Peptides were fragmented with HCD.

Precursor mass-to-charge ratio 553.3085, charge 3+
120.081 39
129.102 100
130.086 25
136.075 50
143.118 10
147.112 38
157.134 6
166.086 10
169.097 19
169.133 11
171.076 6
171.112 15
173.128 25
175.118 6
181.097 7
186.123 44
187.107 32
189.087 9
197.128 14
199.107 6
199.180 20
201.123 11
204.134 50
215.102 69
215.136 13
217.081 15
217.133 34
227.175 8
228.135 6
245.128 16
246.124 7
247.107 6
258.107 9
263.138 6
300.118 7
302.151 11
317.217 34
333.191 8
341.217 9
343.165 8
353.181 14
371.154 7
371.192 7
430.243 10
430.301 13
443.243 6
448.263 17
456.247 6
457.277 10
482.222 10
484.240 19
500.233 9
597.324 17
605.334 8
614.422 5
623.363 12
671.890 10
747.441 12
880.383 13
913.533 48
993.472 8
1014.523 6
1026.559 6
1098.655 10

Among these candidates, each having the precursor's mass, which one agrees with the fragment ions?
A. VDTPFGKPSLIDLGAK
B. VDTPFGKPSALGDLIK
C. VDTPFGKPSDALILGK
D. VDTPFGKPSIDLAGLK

C (VDTPFGKPSDALILGK).

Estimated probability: 99%
Explained peaks: 129.102 y1-H2O; 215.102 b2; 204.134 y2; 913.533 y9; 186.123 y2-H2O; 120.081 F immonium; 147.112 y1; 317.217 y3; 187.107 a2; 130.086 y1-NH3; 484.240 internal PSDAL; 448.263 y9-H2O++; 597.324 internal PSDALI; 430.301 y4; 623.363 y12++; 302.151 internal PFG; 430.243 internal PFGK; 1098.655 y11; 671.890 y13++; 333.191 internal FGK; 371.154 internal PSDA; 300.118 internal PSD; 614.422 y6